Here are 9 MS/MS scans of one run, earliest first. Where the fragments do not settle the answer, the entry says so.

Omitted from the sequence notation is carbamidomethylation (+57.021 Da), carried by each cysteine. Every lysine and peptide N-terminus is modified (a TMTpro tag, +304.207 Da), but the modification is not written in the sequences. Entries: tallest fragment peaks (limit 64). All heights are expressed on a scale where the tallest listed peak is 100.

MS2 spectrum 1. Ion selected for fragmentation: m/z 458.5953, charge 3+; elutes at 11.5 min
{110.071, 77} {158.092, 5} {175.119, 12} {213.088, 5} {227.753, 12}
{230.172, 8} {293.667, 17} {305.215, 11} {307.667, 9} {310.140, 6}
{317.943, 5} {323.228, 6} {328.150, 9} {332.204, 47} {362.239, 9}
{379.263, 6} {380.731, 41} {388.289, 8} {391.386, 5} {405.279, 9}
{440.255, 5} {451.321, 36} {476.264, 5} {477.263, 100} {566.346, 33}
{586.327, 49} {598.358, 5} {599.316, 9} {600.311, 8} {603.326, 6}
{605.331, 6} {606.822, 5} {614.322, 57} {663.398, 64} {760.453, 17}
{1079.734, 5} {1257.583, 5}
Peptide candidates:
1) GDHPPDK (strong, 95%)
Elemental formula: C48[13C]14H98N12[15N]4O18; Cleavages seen: 6 of 6; From protein: Germinal-center associated nuclear protein (MCM3AP, O60318)
Annotation:
ion	m/z
y1	451.321
y2	566.346
y3	663.398
y3++	332.204
y4	760.453
y4++	380.731
b1	362.239
b2	477.263
b3	614.322
b3++	307.667
y5-H2O++	440.255
a3	586.327
internal PD	213.088
internal PPD	310.140
immonium H	110.071
cleaved tag	305.215

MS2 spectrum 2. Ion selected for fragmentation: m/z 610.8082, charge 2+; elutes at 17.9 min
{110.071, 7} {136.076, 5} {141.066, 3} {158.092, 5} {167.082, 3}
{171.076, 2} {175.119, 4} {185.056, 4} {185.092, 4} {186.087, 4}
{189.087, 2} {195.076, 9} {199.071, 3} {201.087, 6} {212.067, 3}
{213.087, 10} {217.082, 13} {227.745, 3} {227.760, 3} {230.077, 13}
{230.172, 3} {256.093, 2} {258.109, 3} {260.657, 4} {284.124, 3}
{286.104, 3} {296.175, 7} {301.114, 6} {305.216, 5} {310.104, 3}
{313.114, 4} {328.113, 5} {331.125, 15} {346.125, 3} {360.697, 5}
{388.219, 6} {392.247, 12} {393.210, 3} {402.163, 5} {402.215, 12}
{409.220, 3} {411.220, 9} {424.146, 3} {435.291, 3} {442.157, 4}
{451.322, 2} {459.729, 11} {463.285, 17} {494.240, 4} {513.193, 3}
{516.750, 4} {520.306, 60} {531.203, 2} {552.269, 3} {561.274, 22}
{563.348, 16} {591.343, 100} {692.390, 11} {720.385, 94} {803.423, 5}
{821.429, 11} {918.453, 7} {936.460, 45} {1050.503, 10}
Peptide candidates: no peptide assigned

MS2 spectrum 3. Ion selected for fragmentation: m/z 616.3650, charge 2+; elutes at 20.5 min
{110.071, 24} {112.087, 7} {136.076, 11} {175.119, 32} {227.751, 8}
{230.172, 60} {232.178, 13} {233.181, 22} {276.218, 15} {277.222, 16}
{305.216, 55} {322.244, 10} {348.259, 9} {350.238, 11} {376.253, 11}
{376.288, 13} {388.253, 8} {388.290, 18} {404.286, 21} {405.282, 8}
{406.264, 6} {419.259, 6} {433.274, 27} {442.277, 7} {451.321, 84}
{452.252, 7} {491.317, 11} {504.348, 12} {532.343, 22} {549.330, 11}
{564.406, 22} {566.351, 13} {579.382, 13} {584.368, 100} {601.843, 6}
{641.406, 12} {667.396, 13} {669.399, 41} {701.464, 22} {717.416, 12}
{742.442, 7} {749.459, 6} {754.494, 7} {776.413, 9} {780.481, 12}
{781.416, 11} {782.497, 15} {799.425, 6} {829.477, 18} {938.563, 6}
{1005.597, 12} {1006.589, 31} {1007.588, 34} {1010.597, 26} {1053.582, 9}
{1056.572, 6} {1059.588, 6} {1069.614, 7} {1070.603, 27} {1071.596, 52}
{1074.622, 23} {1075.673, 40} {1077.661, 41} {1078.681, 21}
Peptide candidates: unknown

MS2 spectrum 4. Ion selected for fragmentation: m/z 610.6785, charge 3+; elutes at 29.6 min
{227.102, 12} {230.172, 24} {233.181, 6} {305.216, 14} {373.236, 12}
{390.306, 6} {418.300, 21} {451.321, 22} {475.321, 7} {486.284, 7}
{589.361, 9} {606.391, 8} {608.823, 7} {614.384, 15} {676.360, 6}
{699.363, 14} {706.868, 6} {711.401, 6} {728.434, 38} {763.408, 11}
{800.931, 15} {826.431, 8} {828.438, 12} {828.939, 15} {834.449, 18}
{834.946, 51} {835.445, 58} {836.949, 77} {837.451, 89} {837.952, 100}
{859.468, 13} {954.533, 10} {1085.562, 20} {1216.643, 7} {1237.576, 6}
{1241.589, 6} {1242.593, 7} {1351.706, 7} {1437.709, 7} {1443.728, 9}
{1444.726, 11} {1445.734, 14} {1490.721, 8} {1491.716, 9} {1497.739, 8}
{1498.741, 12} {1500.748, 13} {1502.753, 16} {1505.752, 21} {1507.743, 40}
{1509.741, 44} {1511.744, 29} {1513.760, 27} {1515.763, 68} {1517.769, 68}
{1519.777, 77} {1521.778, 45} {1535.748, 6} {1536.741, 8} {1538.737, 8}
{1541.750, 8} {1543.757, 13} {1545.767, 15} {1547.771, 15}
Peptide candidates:
1) LGNRPEMNYK (very strong, 99%)
Elemental formula: C68[13C]14H134N18[15N]4O22S; Cleavages seen: 8 of 9; From protein: Phosphorylated adapter RNA export protein (PHAX, Q9H814)
Annotation:
ion	m/z
y1	451.321
y2	614.384
y3	728.434
y4	859.468
y6	1085.562
y9++	706.868
b1	418.300
b2	475.321
b3	589.361
b4++	373.236
b6++	486.284
b8	1216.643
b8++	608.823
y3-NH3	711.401
b6-NH3	954.533
a1	390.306
cleaved tag	305.216

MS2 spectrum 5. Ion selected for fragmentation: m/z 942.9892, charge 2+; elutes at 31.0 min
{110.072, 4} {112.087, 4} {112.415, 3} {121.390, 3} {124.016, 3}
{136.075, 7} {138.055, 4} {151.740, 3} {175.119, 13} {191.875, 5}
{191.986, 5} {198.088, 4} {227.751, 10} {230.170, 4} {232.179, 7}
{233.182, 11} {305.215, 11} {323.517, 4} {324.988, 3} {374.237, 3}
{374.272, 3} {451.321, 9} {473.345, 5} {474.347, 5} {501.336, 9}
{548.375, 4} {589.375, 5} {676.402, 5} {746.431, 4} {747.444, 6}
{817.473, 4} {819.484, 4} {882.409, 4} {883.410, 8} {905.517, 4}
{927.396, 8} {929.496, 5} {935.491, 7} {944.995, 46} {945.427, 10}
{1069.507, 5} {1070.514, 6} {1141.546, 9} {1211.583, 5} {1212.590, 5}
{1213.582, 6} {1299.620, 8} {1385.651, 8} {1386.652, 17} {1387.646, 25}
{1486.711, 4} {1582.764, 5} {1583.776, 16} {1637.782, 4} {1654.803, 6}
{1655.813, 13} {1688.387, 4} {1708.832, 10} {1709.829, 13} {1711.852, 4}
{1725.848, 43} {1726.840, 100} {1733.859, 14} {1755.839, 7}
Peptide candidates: no peptide assigned

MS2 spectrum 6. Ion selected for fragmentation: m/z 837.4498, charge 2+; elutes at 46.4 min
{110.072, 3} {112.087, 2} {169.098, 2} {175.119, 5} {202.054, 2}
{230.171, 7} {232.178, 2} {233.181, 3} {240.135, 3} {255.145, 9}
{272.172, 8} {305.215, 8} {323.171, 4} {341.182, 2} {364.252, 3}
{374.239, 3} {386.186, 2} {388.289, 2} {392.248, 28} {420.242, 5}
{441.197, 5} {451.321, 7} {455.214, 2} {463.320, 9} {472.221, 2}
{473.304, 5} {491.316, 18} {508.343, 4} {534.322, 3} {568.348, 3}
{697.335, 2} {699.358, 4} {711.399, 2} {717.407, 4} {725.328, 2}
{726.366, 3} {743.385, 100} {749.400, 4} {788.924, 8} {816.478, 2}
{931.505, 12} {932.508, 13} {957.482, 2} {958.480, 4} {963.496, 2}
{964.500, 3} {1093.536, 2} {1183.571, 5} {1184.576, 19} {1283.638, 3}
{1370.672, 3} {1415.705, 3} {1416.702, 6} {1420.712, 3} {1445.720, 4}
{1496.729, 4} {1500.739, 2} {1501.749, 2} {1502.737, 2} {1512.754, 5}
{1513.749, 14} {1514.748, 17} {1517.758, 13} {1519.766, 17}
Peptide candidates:
1) SVPEVDPAATMPR (strong, 85%)
Elemental formula: C66[13C]7H121N17[15N]2O23S; Cleavages seen: 7 of 12; From protein: TOM1-like protein 2 (TOM1L2, Q6ZVM7)
Annotation:
ion	m/z
y1	175.119
y2	272.172
y7	743.385
y9	957.482
y11	1183.571
b1	392.248
b2	491.316
b4	717.407
b5	816.478
b6	931.505
y2-NH3	255.145
y3-NH3	386.186
y7-NH3	726.366
b2-H2O	473.304
a1	364.252
a2	463.320
internal PA	169.098
internal PAA	240.135
internal PAAT	341.182
internal PEVD	441.197
internal PAATM	472.221
immonium R-NH3	112.087
cleaved tag	305.215
b6 M+1	932.508

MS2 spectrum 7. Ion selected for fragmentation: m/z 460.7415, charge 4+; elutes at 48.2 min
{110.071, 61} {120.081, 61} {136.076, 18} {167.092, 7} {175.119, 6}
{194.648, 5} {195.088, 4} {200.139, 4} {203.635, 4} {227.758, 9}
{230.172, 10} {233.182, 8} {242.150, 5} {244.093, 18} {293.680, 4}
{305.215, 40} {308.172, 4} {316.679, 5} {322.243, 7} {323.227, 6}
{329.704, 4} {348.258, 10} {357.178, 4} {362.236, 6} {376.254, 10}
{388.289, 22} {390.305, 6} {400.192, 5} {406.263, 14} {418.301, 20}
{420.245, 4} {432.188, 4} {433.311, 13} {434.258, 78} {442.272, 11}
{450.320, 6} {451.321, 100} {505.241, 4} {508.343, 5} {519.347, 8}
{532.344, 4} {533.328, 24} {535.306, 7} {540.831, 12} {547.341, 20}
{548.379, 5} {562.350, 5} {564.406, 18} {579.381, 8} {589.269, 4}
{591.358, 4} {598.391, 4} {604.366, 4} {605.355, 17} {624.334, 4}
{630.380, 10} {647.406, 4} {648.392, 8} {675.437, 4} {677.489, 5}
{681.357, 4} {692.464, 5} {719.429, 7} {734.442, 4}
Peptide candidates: no confident match

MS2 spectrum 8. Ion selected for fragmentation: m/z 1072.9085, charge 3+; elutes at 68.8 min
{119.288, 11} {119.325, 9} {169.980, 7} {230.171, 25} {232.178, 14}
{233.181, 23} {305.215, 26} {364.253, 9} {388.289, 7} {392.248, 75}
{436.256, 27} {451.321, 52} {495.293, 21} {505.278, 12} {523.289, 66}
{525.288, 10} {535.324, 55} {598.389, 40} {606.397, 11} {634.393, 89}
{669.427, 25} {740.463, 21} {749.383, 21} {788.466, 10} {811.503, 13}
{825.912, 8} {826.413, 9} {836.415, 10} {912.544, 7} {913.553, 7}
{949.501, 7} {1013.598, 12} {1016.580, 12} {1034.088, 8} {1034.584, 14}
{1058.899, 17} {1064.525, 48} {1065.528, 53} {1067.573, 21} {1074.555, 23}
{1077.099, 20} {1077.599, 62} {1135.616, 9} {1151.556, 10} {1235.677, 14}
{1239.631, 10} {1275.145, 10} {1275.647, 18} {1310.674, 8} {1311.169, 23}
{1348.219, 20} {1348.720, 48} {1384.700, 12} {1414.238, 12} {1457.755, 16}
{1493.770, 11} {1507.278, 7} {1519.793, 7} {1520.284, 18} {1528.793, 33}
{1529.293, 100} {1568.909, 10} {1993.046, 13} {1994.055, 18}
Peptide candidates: unknown

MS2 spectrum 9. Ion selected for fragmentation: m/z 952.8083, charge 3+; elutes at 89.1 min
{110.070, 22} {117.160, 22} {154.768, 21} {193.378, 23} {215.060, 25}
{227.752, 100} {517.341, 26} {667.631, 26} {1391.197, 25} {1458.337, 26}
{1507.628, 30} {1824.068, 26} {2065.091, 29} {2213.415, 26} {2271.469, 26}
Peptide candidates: unidentified

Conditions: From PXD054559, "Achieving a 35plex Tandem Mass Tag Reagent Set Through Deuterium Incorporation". Species: Homo sapiens. Experimental condition: material: cells. Digest: trypsin. Acquired with HCD fragmentation.